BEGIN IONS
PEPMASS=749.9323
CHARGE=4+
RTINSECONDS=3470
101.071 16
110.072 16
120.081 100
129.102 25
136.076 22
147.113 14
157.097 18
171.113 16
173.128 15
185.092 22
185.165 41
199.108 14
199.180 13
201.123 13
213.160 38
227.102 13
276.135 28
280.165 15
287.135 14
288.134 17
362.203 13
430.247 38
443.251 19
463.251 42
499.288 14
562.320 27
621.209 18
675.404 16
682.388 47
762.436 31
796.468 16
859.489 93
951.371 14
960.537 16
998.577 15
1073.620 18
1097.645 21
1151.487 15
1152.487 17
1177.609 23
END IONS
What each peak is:
immonium Q: 101.07
immonium H: 110.07
y1-H2O: 129.10
y1: 147.11
int. PS-CO: 157.10
int. GI: 171.11
int. SI-CO: 173.13
int. PS: 185.09
a2: 185.17
int. TP: 199.11
int. SI: 201.12
b2: 213.16
int. TQG: 287.14
y3: 362.20
y8 2+: 430.25
y4: 463.25
b5: 499.29
y5: 562.32
y6: 675.40
y7: 762.44
y8: 859.49
y9: 960.54
y10: 1073.62
What it could be:
- VLTQGINTPPVLVHNQLVLTPSIVTTNK, very likely, 90%
Monoisotopic mass: 2995.7070 Da
Precursor mass error: -2.3 ppm
Intensity explained: 58%
Taxon: Homo sapiens
Observed mass: 2995.700 Da
Residues the ladder does not order: V1-L2, T3-G5, I6-V18, T26-N27

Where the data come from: Organism of origin: Homo sapiens. Protein digestion was performed with trypsin. The peptide ions were fragmented by HCD.